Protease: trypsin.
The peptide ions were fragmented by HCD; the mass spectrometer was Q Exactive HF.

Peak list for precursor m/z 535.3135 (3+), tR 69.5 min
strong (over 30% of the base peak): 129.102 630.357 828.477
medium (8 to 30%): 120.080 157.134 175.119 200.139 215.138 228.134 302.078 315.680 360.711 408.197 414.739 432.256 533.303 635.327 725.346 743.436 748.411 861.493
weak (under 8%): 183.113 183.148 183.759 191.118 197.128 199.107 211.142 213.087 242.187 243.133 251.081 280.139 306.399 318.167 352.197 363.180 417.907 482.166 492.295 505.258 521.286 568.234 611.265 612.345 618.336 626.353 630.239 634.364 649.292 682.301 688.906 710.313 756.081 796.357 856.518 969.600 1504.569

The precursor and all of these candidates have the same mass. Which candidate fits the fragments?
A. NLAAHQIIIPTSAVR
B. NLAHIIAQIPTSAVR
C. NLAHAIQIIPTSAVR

A, i.e. NLAAHQIIIPTSAVR.

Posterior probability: 99%
Matched peaks: [(175.119, "y1"), (183.148, "IP-CO internal"), (199.107, "PT internal"), (200.139, "a2"), (211.142, "IP internal"), (228.134, "b2"), (280.139, "AAH internal"), (315.680, "y6(2+)"), (318.167, "b6(2+)"), (352.197, "b4-H2O"), (408.197, "AAHQ internal"), (432.256, "y4"), (492.295, "HQII internal"), (533.303, "y5"), (612.345, "y6-H2O"), (630.357, "y6"), (635.327, "b6"), (688.906, "y13(2+)"), (743.436, "y7"), (748.411, "b7"), (856.518, "y8"), (861.493, "b8"), (969.600, "y9")]